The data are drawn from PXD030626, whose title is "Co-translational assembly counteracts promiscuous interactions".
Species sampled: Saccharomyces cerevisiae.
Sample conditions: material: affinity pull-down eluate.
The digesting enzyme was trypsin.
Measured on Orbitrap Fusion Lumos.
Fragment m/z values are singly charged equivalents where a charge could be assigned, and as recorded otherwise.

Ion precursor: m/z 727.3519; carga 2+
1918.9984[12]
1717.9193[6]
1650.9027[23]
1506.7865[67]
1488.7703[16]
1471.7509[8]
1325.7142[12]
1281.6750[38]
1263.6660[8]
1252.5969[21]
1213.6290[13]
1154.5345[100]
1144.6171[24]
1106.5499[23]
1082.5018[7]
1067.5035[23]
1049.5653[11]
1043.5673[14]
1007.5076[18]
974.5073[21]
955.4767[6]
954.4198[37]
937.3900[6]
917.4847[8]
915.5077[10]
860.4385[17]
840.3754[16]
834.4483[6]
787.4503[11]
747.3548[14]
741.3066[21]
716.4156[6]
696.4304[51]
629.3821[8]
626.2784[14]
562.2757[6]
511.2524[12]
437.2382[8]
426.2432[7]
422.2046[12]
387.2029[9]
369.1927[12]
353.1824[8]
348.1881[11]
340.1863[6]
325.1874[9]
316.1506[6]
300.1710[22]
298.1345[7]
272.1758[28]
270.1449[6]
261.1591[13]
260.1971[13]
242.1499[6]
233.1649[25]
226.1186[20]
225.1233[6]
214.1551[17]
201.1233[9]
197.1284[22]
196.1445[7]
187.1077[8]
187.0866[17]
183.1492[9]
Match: LWSINVDDYSNK, near certain, 99%
Calculated monoisotopic mass: 1452.6885 Da | Bond coverage: 9 of 11 | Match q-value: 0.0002 | From protein: Protein SOF1 (SOF1, P33750) | Position in protein: 147-158 | Taxon: Saccharomyces cerevisiae | Residues whose order the peaks leave open: L1-W2, N11-K12
Annotated peaks:
1918.9984[12] ?
1717.9193[6] ?
1650.9027[23] ?
1506.7865[67] ?
1488.7703[16] ?
1471.7509[8] ?
1325.7142[12] ?
1281.6750[38] ?
1263.6660[8] ?
1252.5969[21] ?
1213.6290[13] ?
1154.5345[100] y10
1144.6171[24] ?
1106.5499[23] ?
1082.5018[7] ?
1067.5035[23] y9
1049.5653[11] ?
1043.5673[14] ?
1007.5076[18] ?
974.5073[21] ?
955.4767[6] ?
954.4198[37] y8
937.3900[6] y8-NH3
917.4847[8] ?
915.5077[10] ?
860.4385[17] ?
840.3754[16] y7
834.4483[6] ?
787.4503[11] ?
747.3548[14] ?
741.3066[21] y6
716.4156[6] ?
696.4304[51] ?
629.3821[8] ?
626.2784[14] y5
562.2757[6] ?
511.2524[12] y4
437.2382[8] ?
426.2432[7] ?
422.2046[12] ?
387.2029[9] b3
369.1927[12] b3-H2O
353.1824[8] ?
348.1881[11] y3
340.1863[6] ?
325.1874[9] ?
316.1506[6] ?
300.1710[22] b2
298.1345[7] ?
272.1758[28] a2
270.1449[6] ?
261.1591[13] y2
260.1971[13] ?
242.1499[6] ?
233.1649[25] ?
226.1186[20] ?
225.1233[6] ?
214.1551[17] ?
201.1233[9] ?
197.1284[22] ?
196.1445[7] ?
187.1077[8] ?
187.0866[17] ?
183.1492[9] ?